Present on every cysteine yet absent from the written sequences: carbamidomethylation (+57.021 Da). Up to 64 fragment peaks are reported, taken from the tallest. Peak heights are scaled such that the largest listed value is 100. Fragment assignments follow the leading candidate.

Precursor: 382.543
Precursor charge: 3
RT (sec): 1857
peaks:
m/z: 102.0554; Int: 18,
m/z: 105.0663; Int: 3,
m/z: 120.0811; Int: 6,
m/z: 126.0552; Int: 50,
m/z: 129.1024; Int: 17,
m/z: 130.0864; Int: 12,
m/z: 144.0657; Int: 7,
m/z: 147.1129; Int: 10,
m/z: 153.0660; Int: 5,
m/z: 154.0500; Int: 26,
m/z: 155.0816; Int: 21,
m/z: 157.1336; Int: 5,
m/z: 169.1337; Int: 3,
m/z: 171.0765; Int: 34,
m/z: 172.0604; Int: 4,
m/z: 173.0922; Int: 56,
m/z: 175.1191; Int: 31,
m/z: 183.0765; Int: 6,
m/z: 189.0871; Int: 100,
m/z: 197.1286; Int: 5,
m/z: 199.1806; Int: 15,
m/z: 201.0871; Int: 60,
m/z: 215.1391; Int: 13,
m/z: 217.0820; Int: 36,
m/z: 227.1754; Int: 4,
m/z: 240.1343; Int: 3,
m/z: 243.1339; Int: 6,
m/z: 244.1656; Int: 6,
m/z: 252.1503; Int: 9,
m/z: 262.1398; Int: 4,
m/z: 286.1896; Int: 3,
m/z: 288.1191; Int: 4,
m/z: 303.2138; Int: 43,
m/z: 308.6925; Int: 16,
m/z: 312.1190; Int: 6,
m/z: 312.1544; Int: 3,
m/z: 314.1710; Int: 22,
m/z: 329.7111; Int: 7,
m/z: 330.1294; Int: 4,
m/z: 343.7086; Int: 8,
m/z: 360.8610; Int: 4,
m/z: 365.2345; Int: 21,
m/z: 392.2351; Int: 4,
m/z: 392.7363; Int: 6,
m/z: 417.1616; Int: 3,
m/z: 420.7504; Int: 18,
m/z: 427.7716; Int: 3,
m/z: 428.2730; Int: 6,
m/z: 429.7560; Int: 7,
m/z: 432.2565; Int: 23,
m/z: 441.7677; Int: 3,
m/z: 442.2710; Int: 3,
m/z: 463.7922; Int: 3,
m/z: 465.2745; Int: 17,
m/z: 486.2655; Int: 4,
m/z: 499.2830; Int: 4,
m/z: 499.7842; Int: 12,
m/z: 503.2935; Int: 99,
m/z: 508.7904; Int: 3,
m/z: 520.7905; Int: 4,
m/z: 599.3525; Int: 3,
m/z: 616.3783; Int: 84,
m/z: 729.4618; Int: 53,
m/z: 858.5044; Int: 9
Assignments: 175.1191: y1 +R, 303.2138: y2 +K, 432.2565: y3 +E, 503.2935: y4 +A, 252.1503: y4++, 616.3783: y5 +L, 308.6925: y5++, 729.4618: y6 +L, 365.2345: y6++, 858.5044: y7 +E, 429.7560: y7++, 465.2745: y8++ +A, 217.0820: b2 +SE, 288.1191: b3 +A, 417.1616: b4 +E, 286.1896: y2-NH3, 599.3525: y5-NH3, 420.7504: y7-H2O++, 520.7905: y9-H2O++, 189.0871: a2, 173.0922: internal EA-CO, 183.0765: internal EA-H2O, 199.1806: internal LL-CO, 201.0871: internal EA, 215.1391: internal EL-CO, 227.1754: internal LL, 243.1339: internal EL, 312.1190: internal EAE-H2O, 314.1710: internal AEL, 330.1294: internal EAE, 102.0554: imm(E)
Call: SEAELLAEKR [almost certain, 99%]
Modified residues: none; Theoretical neutral mass: 1144.6088 Da; Bonds covered: 8 of 9; Precursor neutral mass: 1144.607 Da; Order taken from the database: S1-E2

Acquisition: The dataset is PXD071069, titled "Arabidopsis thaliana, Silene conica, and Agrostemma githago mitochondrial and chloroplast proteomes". The study asks how loss of mitochondrial tRNA and ribosomal protein genes has reshaped the mitochondrial translation machinery, by comparing proteomes of purified mitochondria, purified chloroplasts and total leaf tissue across flowering plants with different mitochondrial gene content. Two biological replicates were taken per species and sample type. This subset holds the Arabidopsis thaliana purified chloroplast replicates. Recorded for this sample: organism: Arabidopsis thaliana; strain: Col-0; material: purified chloroplasts from rosette leaves; time: about 9 weeks after sowing; medium: potting mix, short day (10 h light); extract: PreOmics iST lysis, S-trap tryptic digest. The digestion used trypsin. Recorded with HCD fragmentation (instrument: Q Exactive HF).